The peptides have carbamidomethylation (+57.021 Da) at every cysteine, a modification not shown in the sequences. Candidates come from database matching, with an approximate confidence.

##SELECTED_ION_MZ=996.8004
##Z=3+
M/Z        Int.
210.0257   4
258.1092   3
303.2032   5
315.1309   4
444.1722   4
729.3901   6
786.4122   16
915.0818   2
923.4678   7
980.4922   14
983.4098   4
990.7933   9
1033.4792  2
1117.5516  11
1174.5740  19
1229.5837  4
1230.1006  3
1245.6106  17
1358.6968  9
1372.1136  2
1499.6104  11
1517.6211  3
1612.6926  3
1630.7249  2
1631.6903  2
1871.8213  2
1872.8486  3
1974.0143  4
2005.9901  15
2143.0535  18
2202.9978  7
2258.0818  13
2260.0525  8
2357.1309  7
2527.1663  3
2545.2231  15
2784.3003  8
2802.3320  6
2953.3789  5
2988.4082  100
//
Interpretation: ADQESTVDHGTSMASIIAGHGHGPGNSAGVK 99%
Mods: none
Elemental formula: C122H194N40O46S
Calculated monoisotopic mass: 2987.3792 Da
Mass error: +0.1 ppm
Matched intensity: 88%
Taxon: Streptomyces rimosus
Observed mass: 2987.379 Da
Order not shown by the fragments: A1-D2, S5-T6, G10-S15, P24-A28, V30-K31
Assigned peaks:
2988.41	prec
1174.57	y13
2143.05	y23
1245.61	y14
786.41	y9
2545.22	y27
2005.99	y22
980.49	y11
2258.08	y24
1499.61	b15-H2O
1117.55	y12
1358.70	y15
990.79	prec-H2O³⁺
2784.30	y29-H2O
2203.00	b22
2357.13	y25
923.47	y10
2802.33	y29
729.39	y8
303.20	y3
983.41	b9
444.17	b4
315.13	b3
1517.62	b15
1612.69	b16-H2O
258.11	internal-QE
1372.11	b29²⁺

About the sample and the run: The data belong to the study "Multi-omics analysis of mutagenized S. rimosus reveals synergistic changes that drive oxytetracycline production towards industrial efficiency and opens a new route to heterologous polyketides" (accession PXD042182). The sample under study is from Streptomyces rimosus subsp. rimosus. Recorded for this sample: material: cells. Digestion protease: trypsin. Recorded on Q Exactive HF. Processing: isotope clusters collapsed and converted to charge 1; other peaks left as measured.